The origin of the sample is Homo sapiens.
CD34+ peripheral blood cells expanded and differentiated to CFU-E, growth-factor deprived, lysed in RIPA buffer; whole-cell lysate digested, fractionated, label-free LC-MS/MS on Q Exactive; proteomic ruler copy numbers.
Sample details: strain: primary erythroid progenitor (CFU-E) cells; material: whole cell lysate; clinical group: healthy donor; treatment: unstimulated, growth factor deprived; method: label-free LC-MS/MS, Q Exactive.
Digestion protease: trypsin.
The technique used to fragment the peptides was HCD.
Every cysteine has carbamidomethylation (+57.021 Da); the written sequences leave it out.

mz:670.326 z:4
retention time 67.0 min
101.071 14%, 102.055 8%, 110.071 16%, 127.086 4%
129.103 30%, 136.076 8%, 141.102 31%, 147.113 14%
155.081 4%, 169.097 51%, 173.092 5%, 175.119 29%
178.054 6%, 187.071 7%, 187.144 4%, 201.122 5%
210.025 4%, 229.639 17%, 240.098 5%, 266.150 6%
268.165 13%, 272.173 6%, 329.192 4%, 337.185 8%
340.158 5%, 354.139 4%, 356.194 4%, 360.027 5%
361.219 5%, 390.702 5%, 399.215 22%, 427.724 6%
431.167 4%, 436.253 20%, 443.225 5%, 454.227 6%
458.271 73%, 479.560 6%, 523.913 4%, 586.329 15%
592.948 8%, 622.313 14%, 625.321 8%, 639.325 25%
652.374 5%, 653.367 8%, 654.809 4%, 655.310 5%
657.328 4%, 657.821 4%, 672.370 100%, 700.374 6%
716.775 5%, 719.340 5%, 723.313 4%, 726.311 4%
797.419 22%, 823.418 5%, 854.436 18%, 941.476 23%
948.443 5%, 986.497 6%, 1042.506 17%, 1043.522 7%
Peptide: PAPAVGEAEDKENQQATSGPNQPSVR via the M+1 peak
Confidence in the match: fairly confident, 90%
Explained intensity: 56%; Protein match: Y-box-binding protein 3 (YBX3, P16989); Organism: Homo sapiens; Precursor neutral mass: 2677.275 Da (M+1 peak); Order not fixed by the main ion series: P1-A2, G6-E7, A8-N13, Q14-T17, S24-V25
Fragment assignments:
mz,ion
458.271,y4
169.097,b2
141.102,a2
175.119,y1
941.476,y9
399.215,y7^2+
797.419,y7
436.253,b5
854.436,y8
229.639,y4^2+
586.329,y5
101.071,imm. Q
622.313,b7
268.165,internal PAV
337.185,b4
102.055,imm. E
187.071,internal GE
700.374,y6
427.724,y8^2+
454.227,internal PAVGE
266.150,b3
173.092,internal AT
340.158,internal PNQ
655.310,b13^2+ iso1
390.702,y7-NH3^2+
361.219,y3
127.086,internal GP-CO
155.081,internal GP
654.809,b13^2+